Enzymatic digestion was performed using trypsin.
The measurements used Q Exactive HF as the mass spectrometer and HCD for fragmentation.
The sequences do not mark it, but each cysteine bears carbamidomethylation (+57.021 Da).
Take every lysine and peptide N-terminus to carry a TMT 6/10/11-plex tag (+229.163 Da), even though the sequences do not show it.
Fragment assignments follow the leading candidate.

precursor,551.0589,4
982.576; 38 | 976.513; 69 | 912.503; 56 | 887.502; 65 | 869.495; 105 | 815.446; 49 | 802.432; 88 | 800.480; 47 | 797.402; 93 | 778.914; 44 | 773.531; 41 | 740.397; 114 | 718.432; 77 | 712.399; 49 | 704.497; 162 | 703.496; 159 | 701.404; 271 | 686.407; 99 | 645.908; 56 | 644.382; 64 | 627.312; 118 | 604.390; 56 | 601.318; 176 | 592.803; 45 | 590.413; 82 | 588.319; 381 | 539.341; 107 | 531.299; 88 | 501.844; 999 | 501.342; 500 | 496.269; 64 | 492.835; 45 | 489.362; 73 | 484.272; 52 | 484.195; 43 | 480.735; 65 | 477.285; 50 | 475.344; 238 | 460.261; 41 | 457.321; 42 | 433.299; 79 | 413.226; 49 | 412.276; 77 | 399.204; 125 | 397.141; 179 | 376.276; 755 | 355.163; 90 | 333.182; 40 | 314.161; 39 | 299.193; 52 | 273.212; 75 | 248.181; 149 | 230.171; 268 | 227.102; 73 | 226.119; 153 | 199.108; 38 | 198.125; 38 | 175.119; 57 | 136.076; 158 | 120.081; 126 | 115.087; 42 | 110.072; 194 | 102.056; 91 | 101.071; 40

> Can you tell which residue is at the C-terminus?
Lysine, symbol K.

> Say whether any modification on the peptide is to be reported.
None.

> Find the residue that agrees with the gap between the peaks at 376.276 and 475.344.
The interval measures 99.068 and matches valine (V), residue mass 99.068.

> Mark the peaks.
immonium Q: 101.071
immonium E: 102.056
cleaved tag: 230.171
internal PQE: 355.163
y1: 376.276
b2: 460.261
y2: 475.344
b3: 588.319
y8-17^2: 592.803
y8^2: 601.318
y3: 604.390
b4: 701.404
y4: 718.432
b6-18: 869.495
b6: 887.502
y6: 976.513
b7-18: 982.576

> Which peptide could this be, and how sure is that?
  ETQIVSLPQEENEVK, near certain, 99%
Probable second peptide in the scan: HEMLPEFYK/3 at m/z 551.30, with b2 496.269, y2 539.341, b3 627.312, y3 686.407, b4 740.397, y4 815.446, y5 912.503